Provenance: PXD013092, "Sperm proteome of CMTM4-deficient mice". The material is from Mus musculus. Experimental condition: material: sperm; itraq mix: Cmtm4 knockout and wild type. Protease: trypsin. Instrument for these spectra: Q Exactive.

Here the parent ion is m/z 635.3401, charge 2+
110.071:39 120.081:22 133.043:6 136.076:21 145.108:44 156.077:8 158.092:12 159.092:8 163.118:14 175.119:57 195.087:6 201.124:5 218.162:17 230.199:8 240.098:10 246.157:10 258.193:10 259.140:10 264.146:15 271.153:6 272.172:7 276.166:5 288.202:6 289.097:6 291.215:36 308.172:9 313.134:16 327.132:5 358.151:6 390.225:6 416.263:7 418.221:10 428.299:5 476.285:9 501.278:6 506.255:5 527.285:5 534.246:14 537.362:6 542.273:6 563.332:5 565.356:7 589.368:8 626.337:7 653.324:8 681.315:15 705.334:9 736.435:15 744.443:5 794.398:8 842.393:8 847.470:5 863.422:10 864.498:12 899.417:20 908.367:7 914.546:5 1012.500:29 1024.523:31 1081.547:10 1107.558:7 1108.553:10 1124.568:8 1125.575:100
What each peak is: y_1 (175.119), y_2 (276.166), y_4 (476.285), y_5 (589.368), y_6 (736.435), y_7 (864.498), y_8 (1024.523), b_1 (246.157), b_3 (534.246), b_4 (681.315), b_5 (794.398), y_1-NH3 (158.092), y_2-NH3 (259.140), y_7-NH3 (847.470), b_6-H2O (863.422), a_1 (218.162), a_3 (506.255), a_4 (653.324), precursor-H2O++ (626.337), F immonium (120.081), C(cam) immonium (133.043), whole tag (145.108)
Top candidate: (itraq4)-TC(cam)QFLSITR - 0.99
Calculated mass: 1268.6669 Da
Mass error: -1.0 ppm
Matched intensity: 39%
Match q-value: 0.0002
Precursor neutral mass: 1268.666 Da